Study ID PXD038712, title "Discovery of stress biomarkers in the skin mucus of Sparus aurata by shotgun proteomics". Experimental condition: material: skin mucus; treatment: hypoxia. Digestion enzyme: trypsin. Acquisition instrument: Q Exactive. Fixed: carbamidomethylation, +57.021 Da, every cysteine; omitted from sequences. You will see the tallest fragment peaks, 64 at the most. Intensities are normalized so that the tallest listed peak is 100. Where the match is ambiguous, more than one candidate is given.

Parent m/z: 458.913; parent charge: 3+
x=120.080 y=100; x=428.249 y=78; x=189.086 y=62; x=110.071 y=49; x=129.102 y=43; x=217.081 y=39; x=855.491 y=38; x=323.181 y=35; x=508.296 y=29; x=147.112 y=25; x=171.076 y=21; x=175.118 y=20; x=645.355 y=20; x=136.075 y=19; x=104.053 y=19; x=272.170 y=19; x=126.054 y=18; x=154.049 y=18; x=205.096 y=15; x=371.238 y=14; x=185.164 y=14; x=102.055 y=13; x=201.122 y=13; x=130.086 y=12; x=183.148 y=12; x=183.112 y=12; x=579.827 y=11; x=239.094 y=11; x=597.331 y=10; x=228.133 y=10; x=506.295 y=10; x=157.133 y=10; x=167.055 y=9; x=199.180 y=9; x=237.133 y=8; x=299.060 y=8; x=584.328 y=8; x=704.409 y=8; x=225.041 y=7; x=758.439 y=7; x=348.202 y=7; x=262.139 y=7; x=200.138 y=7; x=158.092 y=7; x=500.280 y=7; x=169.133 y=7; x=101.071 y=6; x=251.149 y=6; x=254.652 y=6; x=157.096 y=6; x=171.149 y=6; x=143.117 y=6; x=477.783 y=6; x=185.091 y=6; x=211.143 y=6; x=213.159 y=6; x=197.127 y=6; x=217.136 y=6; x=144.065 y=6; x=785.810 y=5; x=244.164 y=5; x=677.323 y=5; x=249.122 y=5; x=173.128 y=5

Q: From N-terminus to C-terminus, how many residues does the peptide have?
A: Peptide length = 12 residues.

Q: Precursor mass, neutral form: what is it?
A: Neutral mass = 3 × (m/z − 1.00728) = 1373.717 Da.

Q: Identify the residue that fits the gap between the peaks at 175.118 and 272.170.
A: They sit 97.052 apart, and that matches proline (P) (residue mass 97.053).

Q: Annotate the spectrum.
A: {"E immonium": 102.055, "H immonium": 110.071, "F immonium": 120.080, "internal GV-CO": 129.102, "internal GV": 157.096, "y1-NH3": 158.092, "internal VP-CO": 169.133, "y1": 175.118, "internal PL-CO": 183.148, "a2": 189.086, "internal VP": 197.127, "internal FG": 205.096, "internal PL": 211.143, "b2": 217.081, "internal HV": 237.133, "internal LH": 251.149, "y4²⁺": 254.652, "y2": 272.170, "y5²⁺": 323.181, "internal PLH": 348.202, "y3": 371.238, "y7²⁺": 428.249, "y8²⁺": 477.783, "y9²⁺": 506.295, "y4": 508.296, "y10²⁺": 579.827, "internal PLHHV": 584.328, "y5": 645.355, "y6": 758.439, "y7": 855.491}

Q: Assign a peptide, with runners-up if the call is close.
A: {"SEFGVPLHHVPR": "near certain"}

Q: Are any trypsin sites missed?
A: Count: 0.

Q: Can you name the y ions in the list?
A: y1, y2, y3, y4, y5, y6, y7, y8, y9 and y10.

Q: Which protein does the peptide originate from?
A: Trans-1,2-dihydrobenzene-1,2-diol dehydrogenase (LOC115580858, A0A671VNL1), residues 190 to 201.